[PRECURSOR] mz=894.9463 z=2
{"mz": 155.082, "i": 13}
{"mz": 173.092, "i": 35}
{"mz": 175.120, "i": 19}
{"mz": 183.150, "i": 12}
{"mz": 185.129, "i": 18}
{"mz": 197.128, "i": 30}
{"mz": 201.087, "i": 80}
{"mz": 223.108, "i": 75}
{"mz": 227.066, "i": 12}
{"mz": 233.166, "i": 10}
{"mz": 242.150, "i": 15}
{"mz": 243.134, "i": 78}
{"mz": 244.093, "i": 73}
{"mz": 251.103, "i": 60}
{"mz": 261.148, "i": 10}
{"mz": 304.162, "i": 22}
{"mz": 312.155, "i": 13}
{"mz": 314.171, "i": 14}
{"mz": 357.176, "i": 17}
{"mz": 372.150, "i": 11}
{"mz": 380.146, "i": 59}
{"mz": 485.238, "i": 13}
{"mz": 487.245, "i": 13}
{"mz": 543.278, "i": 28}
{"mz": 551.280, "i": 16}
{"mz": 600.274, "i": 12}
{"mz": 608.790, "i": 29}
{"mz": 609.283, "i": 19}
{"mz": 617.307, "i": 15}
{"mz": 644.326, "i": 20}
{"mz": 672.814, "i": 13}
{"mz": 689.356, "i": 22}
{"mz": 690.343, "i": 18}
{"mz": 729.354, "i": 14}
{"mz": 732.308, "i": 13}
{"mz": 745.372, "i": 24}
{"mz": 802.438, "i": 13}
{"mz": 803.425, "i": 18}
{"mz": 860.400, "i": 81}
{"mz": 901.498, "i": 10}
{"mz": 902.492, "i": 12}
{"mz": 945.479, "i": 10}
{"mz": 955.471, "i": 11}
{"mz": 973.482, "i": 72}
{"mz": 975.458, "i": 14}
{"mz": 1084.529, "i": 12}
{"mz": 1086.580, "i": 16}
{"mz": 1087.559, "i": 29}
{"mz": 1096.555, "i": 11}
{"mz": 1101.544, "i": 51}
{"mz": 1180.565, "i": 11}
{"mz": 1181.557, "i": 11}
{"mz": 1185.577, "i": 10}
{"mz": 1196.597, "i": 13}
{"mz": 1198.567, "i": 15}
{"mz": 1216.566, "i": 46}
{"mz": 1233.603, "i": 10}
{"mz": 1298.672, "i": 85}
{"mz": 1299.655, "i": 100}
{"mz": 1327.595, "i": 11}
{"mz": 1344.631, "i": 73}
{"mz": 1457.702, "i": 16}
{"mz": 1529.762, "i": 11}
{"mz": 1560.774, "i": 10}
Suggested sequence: KLDGETTDLQDQIAEL, 0.99
Modified residues: none | Formula: C75H125N19O31 | Cleavages seen: 10 of 15 | Source protein: Myosin-10 (MYH10, P35580) | Protein positions: 1059-1074 | Neutral mass: 1787.878 Da | Cleavage: one end was not made by the enzyme
Annotated peaks:
| m/z | ion |
|---|---|
| 261.148 | y2 |
| 543.278 | b5 |
| 644.326 | b6 |
| 745.372 | b7 |
| 860.400 | b8 |
| 973.482 | b9 |
| 487.245 | b9(2+) |
| 1101.544 | b10 |
| 551.280 | b10(2+) |
| 1216.566 | b11 |
| 608.790 | b11(2+) |
| 1344.631 | b12 |
| 672.814 | b12(2+) |
| 1457.702 | b13 |
| 729.354 | b13(2+) |
| 243.134 | y2-H2O |
| 314.171 | y3-H2O |
| 955.471 | b9-H2O |
| 1084.529 | b10-NH3 |
| 1198.567 | b11-H2O |
| 600.274 | b11-NH3(2+) |
| 1327.595 | b12-NH3 |
| 357.176 | DLQ internal |
| 372.150 | QDQ internal |
| 485.238 | LQDQ internal |

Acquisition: Material from Homo sapiens was analysed. Enzyme: trypsin. The measurements used Orbitrap Exploris 240 as the mass spectrometer and HCD for fragmentation.